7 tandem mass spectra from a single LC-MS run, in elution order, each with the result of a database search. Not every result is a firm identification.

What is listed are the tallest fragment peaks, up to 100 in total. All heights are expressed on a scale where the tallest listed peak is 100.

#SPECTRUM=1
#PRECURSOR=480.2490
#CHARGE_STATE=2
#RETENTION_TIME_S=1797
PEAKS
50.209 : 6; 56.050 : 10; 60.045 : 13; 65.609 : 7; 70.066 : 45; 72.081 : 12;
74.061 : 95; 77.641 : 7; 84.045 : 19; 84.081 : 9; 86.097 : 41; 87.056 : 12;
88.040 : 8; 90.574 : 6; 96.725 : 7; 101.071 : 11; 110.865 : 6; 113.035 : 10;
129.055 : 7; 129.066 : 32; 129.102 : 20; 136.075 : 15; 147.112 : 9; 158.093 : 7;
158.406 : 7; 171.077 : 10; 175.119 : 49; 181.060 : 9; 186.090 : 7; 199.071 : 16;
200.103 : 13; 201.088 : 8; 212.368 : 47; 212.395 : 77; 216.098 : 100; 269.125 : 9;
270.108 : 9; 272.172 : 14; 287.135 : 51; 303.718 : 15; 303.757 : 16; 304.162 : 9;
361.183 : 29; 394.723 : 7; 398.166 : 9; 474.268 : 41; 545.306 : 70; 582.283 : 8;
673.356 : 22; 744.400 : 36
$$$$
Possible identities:
1. TNAQALADR - 0.99
Molecular formula: C38H66N14O15
Mass error: +0.2 ppm
Fragment ions:
| m/z | ion |
|---|---|
| 74.061 | a1+ |
| 84.045 | Imm-Q-NH3 |
| 86.097 | Imm-L/I |
| 87.056 | Imm-N |
| 88.040 | Imm-D |
| 101.071 | Imm-Q |
| 158.093 | y1-NH3+ |
| 175.119 | y1+ |
| 199.071 | b2-NH3+ |
| 200.103 | internal AQ |
| 216.098 | b2+ |
| 269.125 | b3-H2O+ |
| 270.108 | b3-NH3+ |
| 287.135 | b3+ |
| 361.183 | y3+ |
| 398.166 | b4-NH3+ |
| 474.268 | y4+ |
| 545.306 | y5+ |
| 582.283 | b6-NH3+ |
| 744.400 | y7+ |

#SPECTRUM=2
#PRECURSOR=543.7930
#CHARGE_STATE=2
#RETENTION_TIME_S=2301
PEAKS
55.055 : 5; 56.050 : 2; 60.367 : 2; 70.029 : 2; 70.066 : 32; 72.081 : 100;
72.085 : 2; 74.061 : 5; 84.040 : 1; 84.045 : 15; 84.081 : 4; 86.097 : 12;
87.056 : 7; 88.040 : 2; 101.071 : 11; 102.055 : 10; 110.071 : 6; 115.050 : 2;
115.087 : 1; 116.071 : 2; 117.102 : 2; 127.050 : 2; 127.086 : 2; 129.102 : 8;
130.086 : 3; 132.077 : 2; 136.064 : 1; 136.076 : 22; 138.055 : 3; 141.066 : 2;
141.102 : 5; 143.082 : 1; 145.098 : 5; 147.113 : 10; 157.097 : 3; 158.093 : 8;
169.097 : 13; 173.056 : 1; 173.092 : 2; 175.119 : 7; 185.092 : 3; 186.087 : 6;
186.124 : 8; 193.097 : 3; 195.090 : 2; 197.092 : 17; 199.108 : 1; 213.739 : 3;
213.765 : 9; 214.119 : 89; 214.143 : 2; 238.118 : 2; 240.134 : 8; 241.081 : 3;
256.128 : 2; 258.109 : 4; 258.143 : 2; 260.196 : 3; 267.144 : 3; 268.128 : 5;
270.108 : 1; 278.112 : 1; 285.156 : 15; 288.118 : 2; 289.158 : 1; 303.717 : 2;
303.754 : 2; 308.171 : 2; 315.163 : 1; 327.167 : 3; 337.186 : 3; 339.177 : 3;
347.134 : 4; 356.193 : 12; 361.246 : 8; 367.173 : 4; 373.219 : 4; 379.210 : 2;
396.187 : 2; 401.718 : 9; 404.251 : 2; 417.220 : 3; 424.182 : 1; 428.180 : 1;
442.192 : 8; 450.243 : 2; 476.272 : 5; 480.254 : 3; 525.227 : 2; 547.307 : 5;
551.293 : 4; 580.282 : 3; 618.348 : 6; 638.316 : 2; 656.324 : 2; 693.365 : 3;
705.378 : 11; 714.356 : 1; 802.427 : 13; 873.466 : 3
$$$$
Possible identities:
1. VNAPSAADTLK - 0.99
Molecular formula: C46H79N13O17
Mass error: -0.2 ppm
Fragment ions:
| m/z | ion |
|---|---|
| 70.066 | Imm-P |
| 72.081 | Imm-V |
| 74.061 | Imm-T |
| 84.081 | Imm-K-NH3 |
| 86.097 | Imm-L/I |
| 87.056 | Imm-N |
| 88.040 | Imm-D |
| 115.087 | internal AA-CO |
| 129.102 | y1-H2O+ |
| 130.086 | y1-NH3+ |
| 141.102 | internal AP-CO |
| 143.082 | internal AA |
| 147.113 | y1+ |
| 157.097 | internal PS-CO |
| 158.093 | internal NA-CO |
| 169.097 | internal AP |
| 185.092 | internal PS |
| 186.087 | internal NA |
| 186.124 | a2+ |
| 197.092 | b2-NH3+ |
| 214.119 | b2+ |
| 238.118 | internal APS-H2O |
| 256.128 | internal APS |
| 258.109 | internal AAD |
| 260.196 | y2+ |
| 267.144 | b3-H2O+ |
| 268.128 | b3-NH3+ |
| 270.108 | internal ADT-H2O |
| 285.156 | b3+ |
| 288.118 | internal ADT |
| 327.167 | internal APSA |
| 361.246 | y3+ |
| 401.718 | y8++ |
| 442.192 | internal PSAAD |
| 476.272 | y4+ |
| 547.307 | y5+ |
| 618.348 | y6+ |
| 705.378 | y7+ |
| 802.427 | y8+ |
| 873.466 | y9+ |

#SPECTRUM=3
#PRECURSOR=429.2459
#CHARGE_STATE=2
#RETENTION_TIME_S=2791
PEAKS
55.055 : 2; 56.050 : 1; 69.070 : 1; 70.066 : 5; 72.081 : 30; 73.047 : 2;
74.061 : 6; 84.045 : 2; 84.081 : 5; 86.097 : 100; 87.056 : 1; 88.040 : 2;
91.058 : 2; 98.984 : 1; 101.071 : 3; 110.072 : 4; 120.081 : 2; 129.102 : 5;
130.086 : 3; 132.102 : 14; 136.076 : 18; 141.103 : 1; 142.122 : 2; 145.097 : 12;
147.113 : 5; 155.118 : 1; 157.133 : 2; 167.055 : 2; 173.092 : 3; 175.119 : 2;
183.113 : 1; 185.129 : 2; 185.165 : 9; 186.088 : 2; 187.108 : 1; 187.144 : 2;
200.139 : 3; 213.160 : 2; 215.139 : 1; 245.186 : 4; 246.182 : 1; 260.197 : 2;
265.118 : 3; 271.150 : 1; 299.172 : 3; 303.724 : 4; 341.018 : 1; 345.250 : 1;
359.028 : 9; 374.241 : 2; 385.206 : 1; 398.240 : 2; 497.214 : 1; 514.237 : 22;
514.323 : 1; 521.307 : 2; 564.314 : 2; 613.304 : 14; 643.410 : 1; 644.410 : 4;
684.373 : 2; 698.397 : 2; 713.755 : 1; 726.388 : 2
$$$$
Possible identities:
1. NRQDVLL - 0.90
Molecular formula: C36H64N12O12
Mass error: +0.7 ppm
Fragment ions:
| m/z | ion |
|---|---|
| 72.081 | Imm-V |
| 84.045 | Imm-Q-NH3 |
| 86.097 | Imm-L/I |
| 87.056 | a1+ |
| 88.040 | Imm-D |
| 101.071 | Imm-Q |
| 132.102 | y1+ |
| 185.165 | internal VL-CO |
| 213.160 | internal VL |
| 245.186 | y2+ |
| 271.150 | b2+ |
| 497.214 | b4-NH3+ |
| 514.237 | b4+ |
| 613.304 | b5+ |
| 698.397 | a6+ |
| 726.388 | b6+ |

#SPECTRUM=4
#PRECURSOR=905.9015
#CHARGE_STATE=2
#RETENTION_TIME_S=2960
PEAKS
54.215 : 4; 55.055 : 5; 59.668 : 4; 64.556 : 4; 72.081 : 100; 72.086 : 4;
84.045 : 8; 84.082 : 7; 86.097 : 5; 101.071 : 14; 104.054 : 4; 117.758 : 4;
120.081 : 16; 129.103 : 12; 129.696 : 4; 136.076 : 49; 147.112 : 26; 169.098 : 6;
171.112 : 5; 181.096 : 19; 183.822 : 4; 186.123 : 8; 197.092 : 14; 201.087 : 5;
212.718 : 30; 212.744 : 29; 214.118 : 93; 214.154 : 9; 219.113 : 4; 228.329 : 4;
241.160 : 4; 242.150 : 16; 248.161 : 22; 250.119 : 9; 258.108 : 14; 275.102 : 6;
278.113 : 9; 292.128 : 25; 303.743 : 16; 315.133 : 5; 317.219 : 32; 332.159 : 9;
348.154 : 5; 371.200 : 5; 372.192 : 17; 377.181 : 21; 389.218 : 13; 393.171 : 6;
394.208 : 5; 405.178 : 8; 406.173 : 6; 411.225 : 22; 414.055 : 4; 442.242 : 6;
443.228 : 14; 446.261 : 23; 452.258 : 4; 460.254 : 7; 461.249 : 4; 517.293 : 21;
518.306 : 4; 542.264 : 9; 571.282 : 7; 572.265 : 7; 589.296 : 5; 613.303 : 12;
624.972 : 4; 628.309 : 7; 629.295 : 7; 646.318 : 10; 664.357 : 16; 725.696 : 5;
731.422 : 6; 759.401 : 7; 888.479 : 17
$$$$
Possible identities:
1. VNYQTFDSNEAMYTK - 0.99
Molecular formula: C79H115N19O28S
Mass error: +0.3 ppm
Fragment ions:
| m/z | ion |
|---|---|
| 72.081 | Imm-V |
| 84.045 | Imm-E-H2O |
| 84.082 | Imm-K-NH3 |
| 101.071 | Imm-Q |
| 104.054 | Imm-M |
| 120.081 | Imm-F |
| 129.103 | y1-H2O+ |
| 136.076 | Imm-Y |
| 147.112 | y1+ |
| 186.123 | a2+ |
| 197.092 | b2-NH3+ |
| 201.087 | internal EA |
| 214.118 | b2+ |
| 248.161 | y2+ |
| 250.119 | internal NY-CO |
| 278.113 | internal NY |
| 292.128 | internal YQ |
| 377.181 | b3+ |
| 406.173 | internal NYQ |
| 411.225 | y3+ |
| 542.264 | y4+ |
| 613.303 | y5+ |

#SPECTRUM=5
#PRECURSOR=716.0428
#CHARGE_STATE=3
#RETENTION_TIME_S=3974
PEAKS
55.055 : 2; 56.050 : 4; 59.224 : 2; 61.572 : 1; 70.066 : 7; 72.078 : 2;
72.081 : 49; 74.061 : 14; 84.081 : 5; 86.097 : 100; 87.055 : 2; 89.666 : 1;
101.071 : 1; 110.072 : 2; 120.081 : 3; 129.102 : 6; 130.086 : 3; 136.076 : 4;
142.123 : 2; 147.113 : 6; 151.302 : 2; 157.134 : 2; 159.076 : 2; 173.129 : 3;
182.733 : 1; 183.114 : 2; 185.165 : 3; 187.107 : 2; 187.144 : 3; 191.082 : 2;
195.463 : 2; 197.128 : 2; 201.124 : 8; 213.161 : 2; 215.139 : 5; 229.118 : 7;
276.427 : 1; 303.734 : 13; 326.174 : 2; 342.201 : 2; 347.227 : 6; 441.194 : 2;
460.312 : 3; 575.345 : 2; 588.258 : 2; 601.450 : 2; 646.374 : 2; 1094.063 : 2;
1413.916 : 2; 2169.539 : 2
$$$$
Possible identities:
1. LDLTEEDLVLTGSNADISIK - 0.90
Molecular formula: C92H156N22O36
Mass error: +0.6 ppm
Fragment ions:
| m/z | ion |
|---|---|
| 72.081 | Imm-V |
| 74.061 | y1++ |
| 84.081 | Imm-K-NH3 |
| 86.097 | Imm-L/I |
| 87.055 | Imm-N |
| 129.102 | y1-H2O+ |
| 130.086 | y1-NH3+ |
| 147.113 | y1+ |
| 159.076 | internal TG |
| 185.165 | internal LV-CO |
| 187.144 | internal LT-CO |
| 197.128 | internal LT-H2O |
| 201.124 | a2+ |
| 213.161 | internal LV |
| 215.139 | internal LT |
| 229.118 | b2+ |
| 342.201 | b3+ |
| 347.227 | y3+ |
| 460.312 | y4+ |
| 575.345 | y5+ |
| 646.374 | y6+ |

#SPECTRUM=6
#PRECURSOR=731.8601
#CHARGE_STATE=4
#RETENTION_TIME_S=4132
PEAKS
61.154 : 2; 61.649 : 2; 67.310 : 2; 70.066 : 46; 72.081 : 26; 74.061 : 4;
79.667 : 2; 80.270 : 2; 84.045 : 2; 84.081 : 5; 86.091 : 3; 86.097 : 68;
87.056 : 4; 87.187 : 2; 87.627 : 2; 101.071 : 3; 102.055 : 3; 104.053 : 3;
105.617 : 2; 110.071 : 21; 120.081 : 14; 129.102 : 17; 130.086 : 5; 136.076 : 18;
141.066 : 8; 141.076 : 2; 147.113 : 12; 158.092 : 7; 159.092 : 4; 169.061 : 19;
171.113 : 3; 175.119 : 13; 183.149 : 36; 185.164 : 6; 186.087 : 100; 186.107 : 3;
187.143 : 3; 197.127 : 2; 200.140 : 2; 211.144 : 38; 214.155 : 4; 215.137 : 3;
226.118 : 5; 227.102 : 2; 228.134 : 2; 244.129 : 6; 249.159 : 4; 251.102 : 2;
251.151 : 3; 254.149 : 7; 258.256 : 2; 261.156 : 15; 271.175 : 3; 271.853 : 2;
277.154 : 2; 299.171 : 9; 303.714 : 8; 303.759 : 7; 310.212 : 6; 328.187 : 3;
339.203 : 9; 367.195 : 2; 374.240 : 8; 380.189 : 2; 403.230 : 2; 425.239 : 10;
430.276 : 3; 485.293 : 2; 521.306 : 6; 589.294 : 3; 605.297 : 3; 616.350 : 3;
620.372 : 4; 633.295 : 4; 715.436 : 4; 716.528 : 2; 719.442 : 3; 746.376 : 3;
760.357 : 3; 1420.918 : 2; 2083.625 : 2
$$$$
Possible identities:
1. ANLPLVDYYENHGVLHTIDGNGELDR - 0.60
2. anything else - 0.40
Fragment ions:
| m/z | ion |
|---|---|
| 70.066 | Imm-P |
| 72.081 | Imm-V |
| 74.061 | Imm-T |
| 84.045 | Imm-E-H2O |
| 86.097 | Imm-L/I |
| 87.056 | Imm-N |
| 102.055 | Imm-E |
| 110.071 | Imm-H |
| 136.076 | Imm-Y |
| 158.092 | a2+ |
| 169.061 | b2-NH3+ |
| 175.119 | y1+ |
| 183.149 | internal LP-CO |
| 186.087 | b2+ |
| 187.143 | internal TI-CO |
| 197.127 | internal TI-H2O |
| 200.140 | internal NL-CO |
| 211.144 | internal LP |
| 215.137 | internal TI |
| 228.134 | internal NL |
| 251.151 | internal LH |
| 271.175 | a3+ |
| 299.171 | b3+ |
| 310.212 | internal PLV |
| 328.187 | internal LVD |
| 403.230 | y3+ |
| 425.239 | internal PLVD |
| 589.294 | y5+ |
| 760.357 | y7+ |

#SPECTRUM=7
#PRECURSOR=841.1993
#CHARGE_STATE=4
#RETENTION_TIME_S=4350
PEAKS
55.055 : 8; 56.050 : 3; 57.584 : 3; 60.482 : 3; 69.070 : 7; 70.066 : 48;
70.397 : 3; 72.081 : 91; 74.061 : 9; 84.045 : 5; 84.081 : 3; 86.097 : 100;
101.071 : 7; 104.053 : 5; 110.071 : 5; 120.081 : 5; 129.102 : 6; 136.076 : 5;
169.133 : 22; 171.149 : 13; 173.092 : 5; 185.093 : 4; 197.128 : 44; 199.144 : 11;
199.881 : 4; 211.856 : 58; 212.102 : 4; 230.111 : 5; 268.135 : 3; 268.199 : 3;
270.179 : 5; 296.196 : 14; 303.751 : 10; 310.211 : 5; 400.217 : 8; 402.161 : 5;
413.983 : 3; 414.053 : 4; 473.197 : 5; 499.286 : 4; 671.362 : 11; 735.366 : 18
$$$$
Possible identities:
1. VVATGAGDPSPFLEELHAAGVTVIPVVPSVSM(+15.99)AK - 0.60
2. anything else - 0.40
Fragment ions:
| m/z | ion |
|---|---|
| 70.066 | Imm-P |
| 72.081 | Imm-V |
| 74.061 | y1++ |
| 84.045 | Imm-E-H2O |
| 84.081 | Imm-K-NH3 |
| 86.097 | Imm-L/I |
| 104.053 | Imm-M |
| 110.071 | Imm-H |
| 120.081 | Imm-F |
| 129.102 | y1-H2O+ |
| 169.133 | internal PV-CO |
| 171.149 | a2+ |
| 173.092 | internal AT |
| 185.093 | internal PS |
| 197.128 | internal PV |
| 199.144 | b2+ |
| 212.102 | internal ATG-H2O |
| 230.111 | internal ATG |
| 270.179 | b3+ |
| 296.196 | internal PVV |
| 310.211 | internal VIP |
| 499.286 | b6+ |
| 735.366 | y7+ |

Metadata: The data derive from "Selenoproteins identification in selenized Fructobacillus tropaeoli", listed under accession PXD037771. Sample source (organism): Fructobacillus tropaeoli. Experimental condition: strain: CRL 2034; material: cell-free extract; medium: MRSf; time: 24 h growth; extract: size-exclusion chromatography selenium peak fraction, trypsin digest. Protein digestion was performed with trypsin. Tandem mass spectra were obtained on Q Exactive HF by means of HCD fragmentation.